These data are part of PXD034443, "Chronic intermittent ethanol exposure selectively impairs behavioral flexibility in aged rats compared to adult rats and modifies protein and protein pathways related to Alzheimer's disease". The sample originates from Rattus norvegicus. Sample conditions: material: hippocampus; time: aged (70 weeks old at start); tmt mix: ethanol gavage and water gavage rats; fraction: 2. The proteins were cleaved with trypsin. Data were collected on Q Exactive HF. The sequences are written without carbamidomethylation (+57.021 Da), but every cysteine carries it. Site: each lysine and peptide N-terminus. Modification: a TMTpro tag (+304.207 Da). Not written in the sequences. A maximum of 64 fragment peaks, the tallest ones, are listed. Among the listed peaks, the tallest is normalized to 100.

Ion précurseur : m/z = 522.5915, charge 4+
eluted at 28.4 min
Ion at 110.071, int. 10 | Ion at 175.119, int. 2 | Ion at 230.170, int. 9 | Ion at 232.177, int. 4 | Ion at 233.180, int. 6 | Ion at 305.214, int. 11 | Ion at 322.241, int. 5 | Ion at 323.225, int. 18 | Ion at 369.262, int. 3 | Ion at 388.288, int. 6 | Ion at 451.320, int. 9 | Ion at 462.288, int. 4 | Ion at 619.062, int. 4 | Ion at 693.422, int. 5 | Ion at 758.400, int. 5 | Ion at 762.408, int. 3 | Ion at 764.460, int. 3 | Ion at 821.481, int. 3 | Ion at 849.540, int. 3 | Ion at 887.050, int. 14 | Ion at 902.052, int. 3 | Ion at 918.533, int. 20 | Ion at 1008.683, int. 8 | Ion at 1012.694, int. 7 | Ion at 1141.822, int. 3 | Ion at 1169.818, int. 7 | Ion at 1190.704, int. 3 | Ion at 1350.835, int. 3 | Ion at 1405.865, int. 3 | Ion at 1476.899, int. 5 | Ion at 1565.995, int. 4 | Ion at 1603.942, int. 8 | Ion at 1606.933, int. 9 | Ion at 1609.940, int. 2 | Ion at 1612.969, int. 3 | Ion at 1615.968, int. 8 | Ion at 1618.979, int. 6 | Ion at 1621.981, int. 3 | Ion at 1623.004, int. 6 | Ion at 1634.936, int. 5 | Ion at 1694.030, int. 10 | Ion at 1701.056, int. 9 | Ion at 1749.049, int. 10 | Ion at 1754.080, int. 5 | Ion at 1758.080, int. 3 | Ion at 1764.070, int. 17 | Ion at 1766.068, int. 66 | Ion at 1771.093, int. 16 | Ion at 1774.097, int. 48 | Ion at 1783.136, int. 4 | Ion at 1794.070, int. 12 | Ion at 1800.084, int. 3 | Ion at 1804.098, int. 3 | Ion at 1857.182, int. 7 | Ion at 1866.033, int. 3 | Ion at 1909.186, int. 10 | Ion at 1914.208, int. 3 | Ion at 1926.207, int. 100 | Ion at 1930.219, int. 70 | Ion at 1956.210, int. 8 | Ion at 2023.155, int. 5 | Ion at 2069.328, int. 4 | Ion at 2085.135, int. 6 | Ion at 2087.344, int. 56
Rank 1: KKPGAGNAK (very likely, 90%)
Modifications: only the fixed ones | Theoretical neutral mass: 2086.3369 Da | Explained intensity: 18% | Measured neutral mass: 2086.337 Da
Ion assignments: {"305.214": "cleaved tag", "369.262": "b(1)++", "451.320": "y(1)+", "693.422": "y(4)+", "764.460": "y(5)+", "821.481": "y(6)+", "918.533": "y(7)+", "1141.822": "a(2)+", "1169.818": "b(2)+", "1350.835": "y(8)+", "1565.995": "b(7)+", "2087.344": "precursor+"}